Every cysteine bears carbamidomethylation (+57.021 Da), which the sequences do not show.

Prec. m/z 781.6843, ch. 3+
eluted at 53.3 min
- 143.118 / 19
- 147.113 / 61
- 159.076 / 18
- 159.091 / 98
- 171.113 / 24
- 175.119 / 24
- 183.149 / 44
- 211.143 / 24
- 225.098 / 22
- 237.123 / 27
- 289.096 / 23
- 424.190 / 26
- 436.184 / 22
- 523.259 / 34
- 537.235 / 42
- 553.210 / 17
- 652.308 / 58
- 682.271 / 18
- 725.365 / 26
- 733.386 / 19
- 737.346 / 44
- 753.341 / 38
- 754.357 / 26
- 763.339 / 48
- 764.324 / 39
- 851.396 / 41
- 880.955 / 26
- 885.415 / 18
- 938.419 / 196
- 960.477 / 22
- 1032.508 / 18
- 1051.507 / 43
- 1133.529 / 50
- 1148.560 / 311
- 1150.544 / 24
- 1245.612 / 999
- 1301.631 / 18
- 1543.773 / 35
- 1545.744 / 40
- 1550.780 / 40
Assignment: YTCQGNSWTPPISNSLTCEK
Confidence in the match: 0.99
Lower-ranked matches: nothing close
Modifications: only the fixed ones
Formula: C99H151N27O35S2
Intensity explained: 73%
Protein match: Complement component C6 (C6, P13671)
Position in protein: 744-763
Neutral mass: 2342.031 Da
Assigned peaks: y1 147.113, immonium W 159.091, int. PI-CO 183.149, int. PI 211.143, a2 237.123, int. CQ 289.096, y3 436.184, y4 537.235, b4 553.210, y6 737.346, y7 851.396, y8 938.419, y9 1051.507, y10 1148.560, y11 1245.612

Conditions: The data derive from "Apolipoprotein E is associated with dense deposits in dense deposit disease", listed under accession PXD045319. The sample was taken from Homo sapiens. Sample conditions: material: laser-microdissected glomeruli (FFPE kidney biopsy); clinical group: C3 glomerulonephritis. Digestion enzyme: trypsin.